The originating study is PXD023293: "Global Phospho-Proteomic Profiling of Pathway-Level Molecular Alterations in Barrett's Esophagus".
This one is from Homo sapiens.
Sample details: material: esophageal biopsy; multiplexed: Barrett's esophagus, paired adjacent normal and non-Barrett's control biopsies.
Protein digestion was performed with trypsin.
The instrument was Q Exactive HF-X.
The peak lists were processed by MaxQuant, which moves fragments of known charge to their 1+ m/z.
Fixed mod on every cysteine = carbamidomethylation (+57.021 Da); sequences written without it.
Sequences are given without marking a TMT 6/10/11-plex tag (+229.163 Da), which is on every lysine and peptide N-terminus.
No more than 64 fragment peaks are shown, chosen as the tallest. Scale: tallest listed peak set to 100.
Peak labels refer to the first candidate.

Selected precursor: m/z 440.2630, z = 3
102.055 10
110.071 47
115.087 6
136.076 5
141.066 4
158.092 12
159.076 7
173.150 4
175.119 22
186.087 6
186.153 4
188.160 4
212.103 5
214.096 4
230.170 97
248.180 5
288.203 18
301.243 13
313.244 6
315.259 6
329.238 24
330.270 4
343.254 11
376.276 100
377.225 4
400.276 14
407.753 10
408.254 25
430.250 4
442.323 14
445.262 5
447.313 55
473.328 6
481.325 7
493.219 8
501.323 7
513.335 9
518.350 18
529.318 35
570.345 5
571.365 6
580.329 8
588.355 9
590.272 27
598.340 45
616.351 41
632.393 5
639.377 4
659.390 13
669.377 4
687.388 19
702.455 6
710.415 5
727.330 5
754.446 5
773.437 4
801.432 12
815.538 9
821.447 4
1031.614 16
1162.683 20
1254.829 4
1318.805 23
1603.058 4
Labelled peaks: y1 = 376.28; tag ion = 230.17; y2 = 447.31; b4-H2O = 598.34; b4 = 616.35; b3 = 529.32; b5 = 687.39; y3 = 518.35; b2 = 400.28; a5 = 659.39; b6 = 801.43; b1 = 343.25; immonium E = 102.06; a4 = 588.36; a3 = 501.32; a1 = 315.26; y4 = 632.39; b5-H2O = 669.38; y6-NH3 = 773.44
Likeliest peptide: LGESANAAK 99%
Mods: only the fixed ones | Theoretical neutral mass: 1317.7658 Da | Matched intensity: 53% | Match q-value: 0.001 | Taxon: Homo sapiens | Measured neutral mass: 1317.767 Da | Order not fixed by the main ion series: none